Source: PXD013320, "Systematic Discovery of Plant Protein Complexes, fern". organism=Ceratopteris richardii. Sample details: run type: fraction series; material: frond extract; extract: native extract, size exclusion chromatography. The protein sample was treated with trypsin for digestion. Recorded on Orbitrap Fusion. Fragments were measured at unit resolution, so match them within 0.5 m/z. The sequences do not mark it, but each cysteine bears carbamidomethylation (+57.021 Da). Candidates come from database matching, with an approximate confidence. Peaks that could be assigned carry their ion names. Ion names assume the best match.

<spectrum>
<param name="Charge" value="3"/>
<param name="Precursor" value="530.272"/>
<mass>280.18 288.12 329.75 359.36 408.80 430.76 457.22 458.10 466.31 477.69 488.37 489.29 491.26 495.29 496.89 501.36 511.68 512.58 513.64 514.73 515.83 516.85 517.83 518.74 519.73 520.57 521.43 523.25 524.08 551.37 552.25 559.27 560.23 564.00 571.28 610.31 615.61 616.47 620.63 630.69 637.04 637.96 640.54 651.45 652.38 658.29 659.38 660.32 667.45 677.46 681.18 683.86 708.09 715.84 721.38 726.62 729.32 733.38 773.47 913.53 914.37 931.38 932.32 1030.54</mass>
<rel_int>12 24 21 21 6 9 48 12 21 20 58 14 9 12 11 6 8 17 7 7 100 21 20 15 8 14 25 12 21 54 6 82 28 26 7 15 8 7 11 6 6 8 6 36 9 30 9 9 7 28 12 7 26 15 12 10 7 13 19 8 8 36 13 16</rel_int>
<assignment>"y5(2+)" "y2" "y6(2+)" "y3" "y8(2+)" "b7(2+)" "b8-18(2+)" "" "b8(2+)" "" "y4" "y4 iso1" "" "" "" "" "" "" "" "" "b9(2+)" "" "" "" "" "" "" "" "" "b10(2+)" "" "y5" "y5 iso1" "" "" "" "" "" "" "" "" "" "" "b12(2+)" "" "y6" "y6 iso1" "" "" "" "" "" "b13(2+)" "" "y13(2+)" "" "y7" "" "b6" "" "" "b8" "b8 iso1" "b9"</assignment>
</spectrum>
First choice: FYEGYLSAVAEAIR, probability 0.99
Explained intensity: 60%
Backbone bonds with an ion: 9 of 13
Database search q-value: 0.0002
Protein: Beta-glucosidase (KP509_11G082200, A0A8T2TRM4)
Location: 430-443
Species: Ceratopteris richardii
Neutral mass: 1587.794 Da
Order taken from the database: Y2-L6